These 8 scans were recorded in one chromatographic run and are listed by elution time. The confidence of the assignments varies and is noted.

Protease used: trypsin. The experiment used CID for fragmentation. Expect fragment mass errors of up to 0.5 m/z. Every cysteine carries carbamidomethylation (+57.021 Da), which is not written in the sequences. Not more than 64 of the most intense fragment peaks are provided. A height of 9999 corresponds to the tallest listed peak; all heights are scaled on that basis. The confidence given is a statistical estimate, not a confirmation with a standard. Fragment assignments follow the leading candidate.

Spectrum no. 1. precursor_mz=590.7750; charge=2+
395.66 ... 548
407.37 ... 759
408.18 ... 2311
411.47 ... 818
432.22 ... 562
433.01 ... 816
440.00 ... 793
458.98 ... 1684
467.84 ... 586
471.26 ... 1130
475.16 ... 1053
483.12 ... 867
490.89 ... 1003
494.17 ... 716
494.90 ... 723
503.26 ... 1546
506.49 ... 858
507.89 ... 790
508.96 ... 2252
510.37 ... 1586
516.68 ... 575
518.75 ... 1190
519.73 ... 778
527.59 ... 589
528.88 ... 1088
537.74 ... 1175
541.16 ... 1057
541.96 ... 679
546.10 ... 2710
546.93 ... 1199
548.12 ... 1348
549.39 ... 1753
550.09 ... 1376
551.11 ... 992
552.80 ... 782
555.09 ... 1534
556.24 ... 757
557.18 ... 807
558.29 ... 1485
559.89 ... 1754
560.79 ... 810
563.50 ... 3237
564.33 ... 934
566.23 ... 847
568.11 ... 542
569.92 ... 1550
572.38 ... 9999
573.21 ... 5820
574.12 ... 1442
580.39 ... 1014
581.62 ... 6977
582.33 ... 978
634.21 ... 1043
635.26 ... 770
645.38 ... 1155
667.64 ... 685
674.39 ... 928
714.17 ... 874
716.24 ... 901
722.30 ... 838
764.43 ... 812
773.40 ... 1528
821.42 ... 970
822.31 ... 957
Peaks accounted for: {"581.62": "precursor-H2O^2", "546.10": "b6", "408.18": "y4", "458.98": "b5", "773.40": "b8", "546.93": "b6+i", "722.30": "y7"}
Matches:
* GSAQDSNISSSK [90%]
Theoretical neutral mass: 1179.5368 Da
Matched intensity: 19%
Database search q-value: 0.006
Measured neutral mass: 1179.535 Da

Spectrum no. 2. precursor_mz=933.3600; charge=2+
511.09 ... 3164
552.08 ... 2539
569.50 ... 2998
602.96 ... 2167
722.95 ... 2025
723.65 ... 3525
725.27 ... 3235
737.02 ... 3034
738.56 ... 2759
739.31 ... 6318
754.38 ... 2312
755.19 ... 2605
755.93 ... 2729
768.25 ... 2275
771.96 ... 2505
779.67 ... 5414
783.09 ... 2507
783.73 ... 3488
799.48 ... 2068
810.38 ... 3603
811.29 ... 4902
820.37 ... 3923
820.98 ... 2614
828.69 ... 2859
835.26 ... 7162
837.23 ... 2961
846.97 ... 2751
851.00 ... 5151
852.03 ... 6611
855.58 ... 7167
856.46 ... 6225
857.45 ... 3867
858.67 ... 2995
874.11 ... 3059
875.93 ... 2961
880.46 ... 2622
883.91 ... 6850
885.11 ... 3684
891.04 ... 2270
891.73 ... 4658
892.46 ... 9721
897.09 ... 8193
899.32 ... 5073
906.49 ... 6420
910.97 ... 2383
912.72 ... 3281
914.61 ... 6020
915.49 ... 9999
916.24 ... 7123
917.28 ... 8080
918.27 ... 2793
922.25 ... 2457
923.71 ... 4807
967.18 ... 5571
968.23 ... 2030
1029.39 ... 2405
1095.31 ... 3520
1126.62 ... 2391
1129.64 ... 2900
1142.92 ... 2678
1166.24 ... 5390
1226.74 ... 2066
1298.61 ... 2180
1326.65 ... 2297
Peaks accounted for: {"852.03": "y7", "967.18": "y8", "1166.24": "y11", "899.32": "b10", "1095.31": "y10", "737.02": "y6", "754.38": "b8-NH3", "968.23": "y8+i"}
Matches:
* LNALNSSAGADDDEDDDE [90%]
Theoretical neutral mass: 1864.7083 Da
Matched intensity: 13%
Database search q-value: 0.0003
Measured neutral mass: 1864.705 Da

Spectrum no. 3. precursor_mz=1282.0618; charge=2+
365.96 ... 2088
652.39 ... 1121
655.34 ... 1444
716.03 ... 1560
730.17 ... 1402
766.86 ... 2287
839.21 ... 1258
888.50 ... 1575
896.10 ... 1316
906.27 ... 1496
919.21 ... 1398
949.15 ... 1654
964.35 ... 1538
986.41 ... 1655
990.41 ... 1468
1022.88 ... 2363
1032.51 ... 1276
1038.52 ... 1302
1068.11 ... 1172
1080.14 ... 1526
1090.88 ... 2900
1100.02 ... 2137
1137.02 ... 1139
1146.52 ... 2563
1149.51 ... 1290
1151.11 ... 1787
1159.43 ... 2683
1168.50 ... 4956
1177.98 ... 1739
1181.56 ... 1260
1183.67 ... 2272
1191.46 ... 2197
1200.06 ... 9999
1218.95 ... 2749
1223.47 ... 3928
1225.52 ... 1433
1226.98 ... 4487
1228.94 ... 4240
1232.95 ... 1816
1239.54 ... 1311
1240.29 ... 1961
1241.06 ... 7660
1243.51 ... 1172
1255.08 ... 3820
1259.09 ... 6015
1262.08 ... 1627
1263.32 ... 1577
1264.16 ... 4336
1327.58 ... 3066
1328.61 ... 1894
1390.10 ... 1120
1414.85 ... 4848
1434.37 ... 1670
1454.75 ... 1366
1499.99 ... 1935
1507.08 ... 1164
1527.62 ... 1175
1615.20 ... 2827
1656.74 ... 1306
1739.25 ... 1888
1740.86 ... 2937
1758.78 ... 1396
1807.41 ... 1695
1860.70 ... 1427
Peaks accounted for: {"1168.50": "y22^2", "1414.85": "y14", "1327.58": "y13", "1328.61": "y13+i", "1656.74": "y16", "1149.51": "b10", "1527.62": "y15", "652.39": "y7-NH3"}
Matches:
* EVYEGEVTELSPEESESSTGGYGK [90%]
Theoretical neutral mass: 2562.1133 Da
Matched intensity: 13%
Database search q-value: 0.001
Measured neutral mass: 2562.109 Da

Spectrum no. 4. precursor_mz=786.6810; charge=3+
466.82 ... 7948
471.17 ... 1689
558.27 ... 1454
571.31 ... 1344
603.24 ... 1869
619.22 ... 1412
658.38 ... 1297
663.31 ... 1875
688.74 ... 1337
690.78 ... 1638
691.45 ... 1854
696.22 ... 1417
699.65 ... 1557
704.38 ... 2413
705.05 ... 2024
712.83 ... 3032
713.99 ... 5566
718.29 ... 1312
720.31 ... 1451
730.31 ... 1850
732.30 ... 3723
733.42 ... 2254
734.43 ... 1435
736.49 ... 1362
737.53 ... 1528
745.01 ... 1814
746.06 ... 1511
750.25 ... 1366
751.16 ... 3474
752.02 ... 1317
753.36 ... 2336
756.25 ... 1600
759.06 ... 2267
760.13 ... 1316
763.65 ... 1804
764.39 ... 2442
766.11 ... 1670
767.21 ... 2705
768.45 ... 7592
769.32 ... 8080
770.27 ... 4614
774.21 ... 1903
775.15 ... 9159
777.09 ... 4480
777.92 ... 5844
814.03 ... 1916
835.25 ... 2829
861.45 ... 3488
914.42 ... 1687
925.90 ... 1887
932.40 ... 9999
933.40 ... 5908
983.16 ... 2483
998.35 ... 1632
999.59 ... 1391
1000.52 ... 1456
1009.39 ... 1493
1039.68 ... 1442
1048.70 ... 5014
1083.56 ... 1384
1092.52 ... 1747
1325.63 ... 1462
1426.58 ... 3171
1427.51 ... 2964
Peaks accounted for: {"932.40": "y9", "466.82": "y9^2", "933.40": "y9+i", "713.99": "b13^2", "732.30": "b7", "861.45": "b8", "1426.58": "b13", "1427.51": "b13+i", "835.25": "y8", "764.39": "y7", "753.36": "b14-H2O^2", "733.42": "b7+i", "814.03": "y15^2", "663.31": "y6", "603.24": "y12^2", "914.42": "y9-H2O", "1325.63": "b12", "619.22": "b6"}
Matches:
* MLMDGAIEYEDGTPATEAQMGK [90%]
Theoretical neutral mass: 2357.0225 Da
Matched intensity: 36%
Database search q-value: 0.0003
Measured neutral mass: 2357.021 Da

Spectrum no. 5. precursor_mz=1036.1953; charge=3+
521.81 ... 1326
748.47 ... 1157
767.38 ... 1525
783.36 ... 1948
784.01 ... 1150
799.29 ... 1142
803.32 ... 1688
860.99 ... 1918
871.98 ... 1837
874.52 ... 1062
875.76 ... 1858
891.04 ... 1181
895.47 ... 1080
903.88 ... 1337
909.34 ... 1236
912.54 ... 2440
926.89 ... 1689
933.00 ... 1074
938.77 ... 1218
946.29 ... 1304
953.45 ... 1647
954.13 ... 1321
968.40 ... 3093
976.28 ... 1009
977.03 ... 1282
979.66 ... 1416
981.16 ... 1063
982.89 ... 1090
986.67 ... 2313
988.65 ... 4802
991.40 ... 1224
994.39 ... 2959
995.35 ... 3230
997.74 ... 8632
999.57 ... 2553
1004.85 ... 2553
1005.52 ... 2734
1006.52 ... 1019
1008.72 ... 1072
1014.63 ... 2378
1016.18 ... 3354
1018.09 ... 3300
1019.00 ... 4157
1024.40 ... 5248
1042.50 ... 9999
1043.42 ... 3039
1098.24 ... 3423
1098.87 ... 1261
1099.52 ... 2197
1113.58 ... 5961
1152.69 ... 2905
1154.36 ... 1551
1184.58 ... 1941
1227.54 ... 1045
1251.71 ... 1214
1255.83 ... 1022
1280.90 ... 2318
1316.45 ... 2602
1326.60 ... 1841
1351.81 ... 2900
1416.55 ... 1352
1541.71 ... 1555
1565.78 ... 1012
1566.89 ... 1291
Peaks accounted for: {"1042.50": "y12", "997.74": "b23^2", "1113.58": "y13", "988.65": "b23-H2O^2", "1098.24": "y28^2", "1043.42": "y12+i", "1152.69": "b27^2", "1351.81": "b33^2", "1316.45": "b32^2 or y32-H2O^2", "999.57": "b9", "912.54": "b8", "1280.90": "b31^2", "783.36": "y19^2", "1184.58": "y14", "1326.60": "y16", "803.32": "y9", "1541.71": "b17", "1416.55": "b34^2", "521.81": "y12^2", "891.04": "b20^2", "895.47": "b8-NH3 or y23-H2O^2", "933.00": "y24^2", "874.52": "y10", "1565.78": "y19"}
Matches:
* RSVDDLILSVGSGGGGAPAAAAAAPAAGGAAAAEEK [99%]
Theoretical neutral mass: 3105.5691 Da
Matched intensity: 48%
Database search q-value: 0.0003
Measured neutral mass: 3105.564 Da

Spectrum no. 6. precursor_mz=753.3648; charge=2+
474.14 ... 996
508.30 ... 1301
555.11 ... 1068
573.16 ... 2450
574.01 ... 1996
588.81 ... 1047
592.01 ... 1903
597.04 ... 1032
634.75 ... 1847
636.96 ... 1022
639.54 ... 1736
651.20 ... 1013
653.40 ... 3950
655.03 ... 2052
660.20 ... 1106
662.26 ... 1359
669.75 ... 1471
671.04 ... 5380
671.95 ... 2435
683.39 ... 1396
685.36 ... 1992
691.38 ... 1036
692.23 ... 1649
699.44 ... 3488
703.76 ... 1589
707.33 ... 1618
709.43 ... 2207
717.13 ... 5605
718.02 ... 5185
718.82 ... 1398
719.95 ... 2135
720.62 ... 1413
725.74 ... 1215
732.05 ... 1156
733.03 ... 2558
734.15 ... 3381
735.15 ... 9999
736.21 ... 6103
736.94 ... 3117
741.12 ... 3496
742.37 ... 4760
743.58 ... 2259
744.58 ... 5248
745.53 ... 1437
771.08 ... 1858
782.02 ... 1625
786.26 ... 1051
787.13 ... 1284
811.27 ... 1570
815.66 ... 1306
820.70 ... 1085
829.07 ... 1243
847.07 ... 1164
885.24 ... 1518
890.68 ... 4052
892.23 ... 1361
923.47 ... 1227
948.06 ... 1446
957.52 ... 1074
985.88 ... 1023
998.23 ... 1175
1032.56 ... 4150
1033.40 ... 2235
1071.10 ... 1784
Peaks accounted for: {"744.58": "precursor-H2O^2", "1032.56": "y8", "1033.40": "y8+i", "885.24": "y7", "508.30": "y4", "786.26": "y6", "474.14": "b5"}
Matches:
* APSAFFVFMGEFR [90%]
Theoretical neutral mass: 1504.7173 Da
Matched intensity: 11%
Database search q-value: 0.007
Measured neutral mass: 1504.715 Da

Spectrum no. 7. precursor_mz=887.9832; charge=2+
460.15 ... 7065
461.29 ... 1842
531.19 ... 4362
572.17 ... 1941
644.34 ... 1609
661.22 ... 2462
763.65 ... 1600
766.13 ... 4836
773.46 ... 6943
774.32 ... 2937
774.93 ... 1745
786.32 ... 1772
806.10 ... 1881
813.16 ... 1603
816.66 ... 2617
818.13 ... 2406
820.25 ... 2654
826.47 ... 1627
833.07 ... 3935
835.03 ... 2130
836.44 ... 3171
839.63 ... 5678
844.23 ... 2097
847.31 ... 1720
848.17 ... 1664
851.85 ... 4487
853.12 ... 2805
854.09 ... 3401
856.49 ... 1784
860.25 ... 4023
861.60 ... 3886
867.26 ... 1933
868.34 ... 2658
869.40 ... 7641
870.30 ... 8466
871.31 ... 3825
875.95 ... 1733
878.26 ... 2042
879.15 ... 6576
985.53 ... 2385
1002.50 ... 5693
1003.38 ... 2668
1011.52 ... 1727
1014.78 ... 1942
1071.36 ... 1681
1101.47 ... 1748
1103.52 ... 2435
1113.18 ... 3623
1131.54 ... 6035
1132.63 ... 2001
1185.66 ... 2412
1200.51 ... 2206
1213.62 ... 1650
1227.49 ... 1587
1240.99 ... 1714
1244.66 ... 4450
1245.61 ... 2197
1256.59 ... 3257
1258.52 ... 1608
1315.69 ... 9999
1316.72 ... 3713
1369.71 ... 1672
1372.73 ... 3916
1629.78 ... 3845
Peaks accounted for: {"1315.69": "b12", "460.15": "y5", "773.46": "y8", "879.15": "precursor-H2O^2", "1131.54": "b10", "1002.50": "b9", "1244.66": "b11", "531.19": "y6", "1372.73": "b13", "1316.72": "b12+i", "774.32": "y8+i", "1003.38": "b9+i", "1103.52": "a10", "985.53": "y10", "1245.61": "b11+i", "1132.63": "b10+i", "461.29": "y5+i", "644.34": "y7"}
Matches:
* [+42.0106]-M[+15.9949]SISSLLVLELAGNAAK [90%]
Theoretical neutral mass: 1773.9546 Da
Matched intensity: 38%
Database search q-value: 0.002
Measured neutral mass: 1773.952 Da

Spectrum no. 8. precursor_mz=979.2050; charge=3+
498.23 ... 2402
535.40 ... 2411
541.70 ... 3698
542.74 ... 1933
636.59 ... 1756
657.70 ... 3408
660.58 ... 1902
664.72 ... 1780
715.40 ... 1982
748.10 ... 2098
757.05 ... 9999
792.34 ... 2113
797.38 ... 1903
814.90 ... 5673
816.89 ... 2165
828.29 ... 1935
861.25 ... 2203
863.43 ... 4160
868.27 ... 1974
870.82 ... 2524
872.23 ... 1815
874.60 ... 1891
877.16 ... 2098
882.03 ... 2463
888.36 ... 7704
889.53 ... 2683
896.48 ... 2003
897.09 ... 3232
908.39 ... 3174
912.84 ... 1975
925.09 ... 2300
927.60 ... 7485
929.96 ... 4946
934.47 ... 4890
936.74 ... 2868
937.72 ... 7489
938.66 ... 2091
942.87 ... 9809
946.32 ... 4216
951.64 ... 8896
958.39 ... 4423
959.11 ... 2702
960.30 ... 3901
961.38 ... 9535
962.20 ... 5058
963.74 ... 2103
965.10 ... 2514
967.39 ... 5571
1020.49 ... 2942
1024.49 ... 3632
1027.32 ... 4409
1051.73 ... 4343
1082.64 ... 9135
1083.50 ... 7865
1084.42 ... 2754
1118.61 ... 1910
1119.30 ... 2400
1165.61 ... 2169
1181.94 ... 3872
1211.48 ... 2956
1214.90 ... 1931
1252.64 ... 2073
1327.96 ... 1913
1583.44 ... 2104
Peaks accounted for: {"1082.64": "y10", "1083.50": "y10+i", "888.36": "y8 or b9", "927.60": "b19^2", "1024.49": "y20^2 or b21^2", "870.82": "b18^2", "792.34": "y15^2", "1252.64": "y12", "660.58": "y6"}
Matches:
* AFADALDAIPLALAENSGLPPIDTLTVVK [60%]
* something else [40%]
Measured neutral mass: 2934.593 Da